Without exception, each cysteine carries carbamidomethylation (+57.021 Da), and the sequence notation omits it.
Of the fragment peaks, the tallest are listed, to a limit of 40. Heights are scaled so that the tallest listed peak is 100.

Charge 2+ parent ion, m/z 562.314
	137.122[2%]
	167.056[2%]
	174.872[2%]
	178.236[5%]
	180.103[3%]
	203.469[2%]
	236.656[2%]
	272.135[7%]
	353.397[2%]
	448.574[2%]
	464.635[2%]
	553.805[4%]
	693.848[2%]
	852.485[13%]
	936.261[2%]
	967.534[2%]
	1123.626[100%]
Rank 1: RDPTAPITPR, about even, 60%
Observed mass: 1122.613 Da
Annotation:
m/z 852.485: y8
m/z 967.534: y9
m/z 272.135: b2
m/z 553.805: parent-NH3++
m/z 1123.626: parent

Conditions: Organisms in this study: Spodoptera frugiperda and Trichoplusia ni. Recorded for this sample: strain: High Five; material: cells; extract: tryptic peptides, high pH reversed-phase prefractionated; method: MaxQuant Andromeda peak list, HCD FTMS. The sample was digested using trypsin. Charge deconvolution was applied to those fragments whose charge was readable.